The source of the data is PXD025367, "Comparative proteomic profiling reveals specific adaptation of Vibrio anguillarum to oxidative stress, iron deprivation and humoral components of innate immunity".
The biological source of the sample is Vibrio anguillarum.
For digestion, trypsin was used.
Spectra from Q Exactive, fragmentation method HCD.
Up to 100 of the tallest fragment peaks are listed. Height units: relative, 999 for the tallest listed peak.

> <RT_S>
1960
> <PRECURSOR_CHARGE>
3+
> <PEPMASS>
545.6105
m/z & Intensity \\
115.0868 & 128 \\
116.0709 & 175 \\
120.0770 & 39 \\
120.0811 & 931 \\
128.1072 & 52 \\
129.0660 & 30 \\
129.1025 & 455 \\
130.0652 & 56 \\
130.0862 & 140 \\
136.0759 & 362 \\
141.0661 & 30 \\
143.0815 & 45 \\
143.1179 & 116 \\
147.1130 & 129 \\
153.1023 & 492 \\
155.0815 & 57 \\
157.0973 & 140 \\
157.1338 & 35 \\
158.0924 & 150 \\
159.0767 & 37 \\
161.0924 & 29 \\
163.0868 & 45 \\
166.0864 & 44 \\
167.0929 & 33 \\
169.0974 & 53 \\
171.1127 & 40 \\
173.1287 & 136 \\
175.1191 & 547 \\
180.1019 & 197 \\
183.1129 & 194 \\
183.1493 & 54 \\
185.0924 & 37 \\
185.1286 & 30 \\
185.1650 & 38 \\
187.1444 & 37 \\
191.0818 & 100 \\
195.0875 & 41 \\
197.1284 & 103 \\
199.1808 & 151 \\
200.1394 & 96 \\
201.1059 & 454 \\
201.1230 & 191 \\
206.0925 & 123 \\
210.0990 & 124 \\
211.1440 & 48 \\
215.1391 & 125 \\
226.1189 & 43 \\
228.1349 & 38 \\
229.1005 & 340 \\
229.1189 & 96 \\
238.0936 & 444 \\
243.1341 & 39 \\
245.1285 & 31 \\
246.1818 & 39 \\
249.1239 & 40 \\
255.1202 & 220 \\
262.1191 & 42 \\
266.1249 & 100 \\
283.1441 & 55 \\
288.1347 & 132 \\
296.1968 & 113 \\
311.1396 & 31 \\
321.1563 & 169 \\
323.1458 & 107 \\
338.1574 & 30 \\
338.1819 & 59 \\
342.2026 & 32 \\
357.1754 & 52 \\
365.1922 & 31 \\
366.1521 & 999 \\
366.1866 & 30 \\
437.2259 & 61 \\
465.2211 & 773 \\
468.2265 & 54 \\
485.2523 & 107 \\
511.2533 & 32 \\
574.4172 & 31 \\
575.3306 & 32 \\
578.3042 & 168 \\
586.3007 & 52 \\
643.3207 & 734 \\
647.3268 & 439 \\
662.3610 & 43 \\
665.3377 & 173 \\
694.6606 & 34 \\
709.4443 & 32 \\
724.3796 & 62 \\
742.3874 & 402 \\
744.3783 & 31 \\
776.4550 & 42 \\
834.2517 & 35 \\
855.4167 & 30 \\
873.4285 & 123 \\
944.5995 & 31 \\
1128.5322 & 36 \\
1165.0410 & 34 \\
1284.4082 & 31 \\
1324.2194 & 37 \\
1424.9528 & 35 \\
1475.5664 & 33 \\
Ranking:
* [Carbamyl]-GHQVLSPMVGTFYR, probability 90%
Elemental formula: C73H111N21O20S
Calculated mass: 1633.8035 Da
Explained intensity: 69%
Backbone bonds with an ion: 12 of 13
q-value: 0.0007
Precursor neutral mass: 1633.810 Da
Interpreted peaks:
y1	175.1191
y2	338.1819
y3	485.2523
y4	586.3007
y5	643.3207
y6	742.3874
y7	873.4285
b2	238.0936
b3	366.1521
b4	465.2211
b5	578.3042
b6	665.3377
y1-NH3	158.0924
y2-NH3	321.1563
y3-NH3	468.2265
y6-H2O	724.3796
y7-H2O	855.4167
b6-H2O	647.3268
b7-H2O	744.3783
a2	210.0990
a3	338.1574
a4	437.2259
int(VG-CO)	129.1025
int(GT-H2O)	141.0661
int(VG)	157.0973
int(GT)	159.0767
int(LS-CO)	173.1287
int(LS-H2O)	183.1129
int(SP)	185.0924
int(QV-CO)	200.1394
int(PM-CO)	201.1059
int(LS)	201.1230
int(QV)	228.1349
int(PM)	229.1005
int(TF)	249.1239
int(HQ)	266.1249
int(FY-CO)	283.1441
int(FY)	311.1396
int(HQV)	365.1922
imm. F	120.0811
imm. Y	136.0759